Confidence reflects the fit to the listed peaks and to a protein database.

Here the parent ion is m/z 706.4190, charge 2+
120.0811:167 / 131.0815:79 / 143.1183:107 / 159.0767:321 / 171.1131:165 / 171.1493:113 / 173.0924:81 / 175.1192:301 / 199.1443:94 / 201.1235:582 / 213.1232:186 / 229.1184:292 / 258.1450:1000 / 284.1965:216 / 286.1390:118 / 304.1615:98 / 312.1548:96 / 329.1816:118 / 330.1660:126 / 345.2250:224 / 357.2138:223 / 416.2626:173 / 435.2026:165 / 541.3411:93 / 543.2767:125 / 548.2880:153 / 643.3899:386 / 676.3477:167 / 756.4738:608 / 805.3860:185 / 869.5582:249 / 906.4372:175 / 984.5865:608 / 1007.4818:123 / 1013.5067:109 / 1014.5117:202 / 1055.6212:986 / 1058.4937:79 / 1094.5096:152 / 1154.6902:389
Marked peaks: b3+ = 258.1450; y10+ = 1055.6212; y7+ = 756.4738; y9+ = 984.5865; int DI-CO = 201.1235; y11+ = 1154.6902; y6+ = 643.3899; b2+ = 159.0767; y1+ = 175.1192; int DI = 229.1184; y8+ = 869.5582; y3+ = 345.2250; b4+ = 357.2138; y4+ = 416.2626; int AV = 171.1131; b6+ = 543.2767; int VAD = 286.1390; int VV-CO = 171.1493; int AV-CO = 143.1183; int VV = 199.1443; a2+ = 131.0815
Candidate: SAVVADILNIAGIR
Est. probability: 0.99
PTMs: none | Bonds covered: 10 of 13 | Stretches of unproven order: S1-A2, N9-I10, G12-I13

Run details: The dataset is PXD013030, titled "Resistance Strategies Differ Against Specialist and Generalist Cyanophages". The sample: organism: Synechococcus; treatment: cyanophage infection. Cleaved with trypsin. Tandem mass spectra were obtained on Q Exactive by means of HCD fragmentation.